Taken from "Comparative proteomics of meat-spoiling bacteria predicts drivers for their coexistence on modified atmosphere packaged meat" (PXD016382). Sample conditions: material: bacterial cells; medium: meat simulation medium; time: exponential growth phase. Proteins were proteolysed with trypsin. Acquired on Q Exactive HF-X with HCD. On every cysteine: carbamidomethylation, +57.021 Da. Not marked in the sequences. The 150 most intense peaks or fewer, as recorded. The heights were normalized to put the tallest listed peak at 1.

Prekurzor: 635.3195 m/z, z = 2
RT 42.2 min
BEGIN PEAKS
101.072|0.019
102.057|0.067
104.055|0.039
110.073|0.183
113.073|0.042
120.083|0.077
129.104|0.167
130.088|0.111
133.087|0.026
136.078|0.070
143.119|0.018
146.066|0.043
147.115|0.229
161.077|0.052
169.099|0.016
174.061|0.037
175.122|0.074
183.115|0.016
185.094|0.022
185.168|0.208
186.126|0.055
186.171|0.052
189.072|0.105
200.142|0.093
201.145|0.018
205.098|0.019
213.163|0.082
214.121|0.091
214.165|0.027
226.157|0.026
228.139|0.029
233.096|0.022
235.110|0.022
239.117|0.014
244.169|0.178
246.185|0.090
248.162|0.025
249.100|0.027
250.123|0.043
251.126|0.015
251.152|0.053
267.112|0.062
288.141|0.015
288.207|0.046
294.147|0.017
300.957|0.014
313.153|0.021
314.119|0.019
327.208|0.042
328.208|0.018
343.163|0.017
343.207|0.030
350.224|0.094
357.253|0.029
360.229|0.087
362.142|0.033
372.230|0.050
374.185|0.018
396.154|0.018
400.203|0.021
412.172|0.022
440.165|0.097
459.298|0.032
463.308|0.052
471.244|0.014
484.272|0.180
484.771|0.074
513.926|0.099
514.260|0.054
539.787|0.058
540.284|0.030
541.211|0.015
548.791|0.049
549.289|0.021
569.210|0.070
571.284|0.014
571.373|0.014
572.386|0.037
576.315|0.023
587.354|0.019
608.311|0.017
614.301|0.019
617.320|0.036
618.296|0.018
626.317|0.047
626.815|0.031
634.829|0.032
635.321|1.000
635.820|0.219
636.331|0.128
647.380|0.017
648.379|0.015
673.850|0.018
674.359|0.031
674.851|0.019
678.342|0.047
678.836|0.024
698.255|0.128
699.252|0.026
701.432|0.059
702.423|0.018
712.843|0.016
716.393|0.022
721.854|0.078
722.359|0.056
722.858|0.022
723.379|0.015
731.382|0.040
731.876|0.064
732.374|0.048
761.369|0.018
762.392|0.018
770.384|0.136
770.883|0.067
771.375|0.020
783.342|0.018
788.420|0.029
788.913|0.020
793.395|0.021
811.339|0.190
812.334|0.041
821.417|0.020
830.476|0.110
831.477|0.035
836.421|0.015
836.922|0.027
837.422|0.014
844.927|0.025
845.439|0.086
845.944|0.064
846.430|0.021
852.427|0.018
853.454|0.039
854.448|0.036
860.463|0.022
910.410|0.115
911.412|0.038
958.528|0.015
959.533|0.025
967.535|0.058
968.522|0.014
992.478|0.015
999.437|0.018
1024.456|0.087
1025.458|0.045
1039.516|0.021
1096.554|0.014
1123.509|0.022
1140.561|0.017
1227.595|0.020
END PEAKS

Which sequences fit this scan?
(ac)-MEHEELVNVK
Match probability: 99%

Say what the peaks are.
102.057 imm E
104.055 imm M
110.073 imm H
129.104 y1-H2O+
130.088 y1-NH3+
146.066 a1+
147.115 y1+
174.061 b1+
246.185 y2+
327.208 int LVN
328.208 int LVN isotope
343.207 y3-NH3+
360.229 y3+
412.172 a3+
440.165 b3+
459.298 y4+
484.272 y8++
484.771 y8++ isotope
539.787 y9-H2O++
540.284 y9-H2O++ isotope
548.791 y9++
549.289 y9++ isotope
569.210 b4+
572.386 y5+
626.317 precursor-H2O++
626.815 precursor-H2O++ isotope
635.321 precursor++
635.820 precursor++ isotope
698.255 b5+
699.252 b5+ isotope
701.432 y6+
783.342 a6+
811.339 b6+
830.476 y7+
831.477 y7+ isotope
910.410 b7+
911.412 b7+ isotope
967.535 y8+
1024.456 b8+
1025.458 b8+ isotope

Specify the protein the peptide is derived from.
DUF1129 domain-containing protein (MX635_09080, A0AAW8R9U6, Carnobacterium divergens), residues 1 to 10.

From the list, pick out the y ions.
y1, y2, y3, y4, y5, y6, y7, y8 and y9.